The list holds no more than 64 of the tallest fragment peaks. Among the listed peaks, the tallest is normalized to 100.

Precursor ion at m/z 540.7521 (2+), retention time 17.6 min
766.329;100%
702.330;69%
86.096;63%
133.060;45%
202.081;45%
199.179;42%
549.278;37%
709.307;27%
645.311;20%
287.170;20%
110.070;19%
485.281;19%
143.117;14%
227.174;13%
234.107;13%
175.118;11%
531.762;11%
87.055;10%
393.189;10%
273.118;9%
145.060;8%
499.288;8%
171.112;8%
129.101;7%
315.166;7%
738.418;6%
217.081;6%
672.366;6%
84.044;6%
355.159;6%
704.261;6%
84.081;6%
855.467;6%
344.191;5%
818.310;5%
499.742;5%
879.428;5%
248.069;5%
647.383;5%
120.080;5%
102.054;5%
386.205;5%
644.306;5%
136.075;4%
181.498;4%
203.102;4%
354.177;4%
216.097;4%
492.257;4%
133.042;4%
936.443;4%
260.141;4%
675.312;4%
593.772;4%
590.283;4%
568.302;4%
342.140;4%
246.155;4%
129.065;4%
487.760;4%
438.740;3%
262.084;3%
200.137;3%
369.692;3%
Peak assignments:
- y1, 175.118
- y2, 246.155
- y3, 393.189
- y4, 492.257
- y5, 549.278
- y6, 709.307
- y6^2, 355.159
- y7, 766.329
- y9, 936.443
- b2, 145.060
- b3, 202.081
- b4, 315.166
- y5-CH4SO, 485.281
- y6-CH4SO, 645.311
- y7-CH4SO, 702.330
- b5-H2O, 354.177
- a4, 287.170
- internal-GL-CO, 143.117
- internal-GL, 171.112
- L/I immonium, 86.096
- C(cam) immonium, 133.042
Call: SGGLGC[+57.0215]GVM[+15.9949]AR - secure, 99%
Modifications: carbamidomethylation on C6 and oxidation on M9 | Calculated mass: 1079.4852 Da | Precursor error: +4.1 ppm | Protein match: Uncharacterized protein (TGME49_232800, S8EZP4) | Location: 957-967 | Observed mass: 1079.490 Da | Order not shown by the fragments: S1-G2

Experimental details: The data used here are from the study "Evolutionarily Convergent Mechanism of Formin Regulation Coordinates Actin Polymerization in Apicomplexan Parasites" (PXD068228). The specimen is from Toxoplasma gondii ME49. Digestion enzyme: trypsin. Source instrument: Orbitrap Eclipse.